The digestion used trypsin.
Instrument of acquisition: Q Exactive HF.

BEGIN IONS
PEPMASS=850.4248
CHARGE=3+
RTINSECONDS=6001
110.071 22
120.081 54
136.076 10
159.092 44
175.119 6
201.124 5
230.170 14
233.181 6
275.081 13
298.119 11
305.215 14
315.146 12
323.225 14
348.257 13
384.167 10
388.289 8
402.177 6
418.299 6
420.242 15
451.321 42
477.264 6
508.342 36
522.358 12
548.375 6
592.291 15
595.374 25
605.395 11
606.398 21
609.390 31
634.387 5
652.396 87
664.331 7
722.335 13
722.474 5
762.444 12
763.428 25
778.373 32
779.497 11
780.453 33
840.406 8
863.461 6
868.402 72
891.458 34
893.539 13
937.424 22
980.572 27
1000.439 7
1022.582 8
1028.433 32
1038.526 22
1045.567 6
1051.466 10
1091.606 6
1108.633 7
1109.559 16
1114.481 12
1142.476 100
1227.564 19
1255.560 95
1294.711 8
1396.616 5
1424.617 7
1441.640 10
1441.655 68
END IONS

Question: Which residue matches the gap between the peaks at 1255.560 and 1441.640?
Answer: They sit 186.080 apart, and that matches tryptophan (W) (residue mass 186.079).

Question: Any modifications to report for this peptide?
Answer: Yes, specifically a TMTpro tag on the N-terminus, carbamidomethylation on C6 and a TMTpro tag on K17.

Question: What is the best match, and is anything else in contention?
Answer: (tmtpro)-GDDEFC(cam)NIWQSLQGSGK(tmtpro) (firm)

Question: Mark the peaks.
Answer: 120.081 [F immonium]; 159.092 [W immonium]; 201.124 [int. SL]; 275.081 [int. C(cam)N]; 305.215 [intact tag]; 315.146 [int. WQ]; 384.167 [int. WQS-H2O]; 402.177 [int. WQS]; 451.321 [y1]; 477.264 [b2]; 508.342 [y2]; 592.291 [b3]; 595.374 [y3]; 634.387 [y4-H2O]; 652.396 [y4]; 762.444 [y5-H2O]; 763.428 [y5-NH3]; 780.453 [y5]; 840.406 [a5]; 868.402 [b5]; 893.539 [y6]; 980.572 [y7]; 1000.439 [a6]; 1028.433 [b6]; 1091.606 [y8-NH3]; 1108.633 [y8]; 1114.481 [a7]; 1142.476 [b7]; 1227.564 [a8]; 1255.560 [b8]; 1294.711 [y9]; 1424.617 [b9-NH3]; 1441.640 [b9]

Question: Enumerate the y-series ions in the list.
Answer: y1, y2, y3, y4, y5, y6, y7, y8 and y9.